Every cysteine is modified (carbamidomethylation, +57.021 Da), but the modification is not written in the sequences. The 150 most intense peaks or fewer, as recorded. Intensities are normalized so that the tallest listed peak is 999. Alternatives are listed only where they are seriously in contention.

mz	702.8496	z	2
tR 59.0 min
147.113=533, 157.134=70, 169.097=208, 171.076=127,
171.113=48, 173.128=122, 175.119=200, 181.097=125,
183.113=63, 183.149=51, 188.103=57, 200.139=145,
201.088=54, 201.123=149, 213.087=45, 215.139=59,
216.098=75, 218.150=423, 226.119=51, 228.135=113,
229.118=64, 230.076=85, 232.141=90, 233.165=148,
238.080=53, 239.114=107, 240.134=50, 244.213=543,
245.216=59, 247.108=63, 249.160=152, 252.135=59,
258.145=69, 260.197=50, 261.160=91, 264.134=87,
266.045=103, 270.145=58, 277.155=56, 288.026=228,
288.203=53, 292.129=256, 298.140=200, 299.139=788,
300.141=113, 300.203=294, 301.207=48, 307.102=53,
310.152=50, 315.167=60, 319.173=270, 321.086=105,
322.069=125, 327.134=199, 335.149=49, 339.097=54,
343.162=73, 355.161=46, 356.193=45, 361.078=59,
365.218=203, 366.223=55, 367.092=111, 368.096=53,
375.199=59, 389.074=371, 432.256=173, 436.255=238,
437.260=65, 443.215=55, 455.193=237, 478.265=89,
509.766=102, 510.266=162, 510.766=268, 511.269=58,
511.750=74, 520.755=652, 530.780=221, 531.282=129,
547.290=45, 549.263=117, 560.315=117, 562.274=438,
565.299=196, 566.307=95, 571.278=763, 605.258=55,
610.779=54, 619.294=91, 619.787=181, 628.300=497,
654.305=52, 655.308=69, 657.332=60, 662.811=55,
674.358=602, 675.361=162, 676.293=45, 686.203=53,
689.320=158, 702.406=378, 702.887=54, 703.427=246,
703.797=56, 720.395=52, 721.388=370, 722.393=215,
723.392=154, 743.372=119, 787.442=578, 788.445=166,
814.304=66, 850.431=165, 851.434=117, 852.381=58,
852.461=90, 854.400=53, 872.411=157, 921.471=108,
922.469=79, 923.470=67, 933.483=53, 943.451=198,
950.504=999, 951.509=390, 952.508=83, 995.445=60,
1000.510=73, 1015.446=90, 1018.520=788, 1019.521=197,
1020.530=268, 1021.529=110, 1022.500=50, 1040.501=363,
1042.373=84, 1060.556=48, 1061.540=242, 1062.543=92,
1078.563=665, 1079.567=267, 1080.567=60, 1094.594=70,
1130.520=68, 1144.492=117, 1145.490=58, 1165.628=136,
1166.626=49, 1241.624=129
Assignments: y1 +R 175.119, y2 +G 232.141, y3 +S 319.173, y4 +L 432.256, y5 +Q 560.315, y6 +N 674.358, y7 +L 787.442, y8 +Y 950.504, y9 +Q 1078.563, y10 +Y 1241.624, b2 +YY 327.134, b3 +Q 455.193, y6-NH3 657.332, y8-NH3 933.483, y9-H2O 1060.556, y9-NH3 1061.540, y9-H2O++ 530.780, a2 299.139, internal-LSG-H2O 240.134, internal-LSG 258.145, internal-LNQ 356.193, a2 isotope 300.141, y9-H2O++ isotope 531.282, y6 isotope 675.361, y7 isotope 788.445, y8 isotope 951.509, y8 2nd isotope 952.508, y9-NH3 isotope 1062.543, y9 isotope 1079.567, y9 2nd isotope 1080.567
Sequences that fit:
1) YYQYLNQLSGR (99%)
Modifications: none; Formula: C64H93N17O19; Precursor error: +0.9 ppm; Matched intensity: 30%; Cleavages seen: 10 of 10; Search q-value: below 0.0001; From protein: Adhesin 112 (EhADH112) (EHI_181220, A0A8U0WNY2); Protein's organism: Entamoeba histolytica; Residues whose order the peaks leave open: none

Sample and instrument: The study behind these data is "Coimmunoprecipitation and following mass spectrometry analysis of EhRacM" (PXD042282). Source species: Entamoeba histolytica HM-1:IMSS. Sample details: strain: HM-1:IMSS; material: trophozoites; genotype: HA-EhRacM overexpression; treatment: DSP crosslinking; medium: BIS medium; extract: anti-HA co-immunoprecipitation eluate. The peptides come from proteins digested with trypsin. The data come from Orbitrap Fusion Lumos.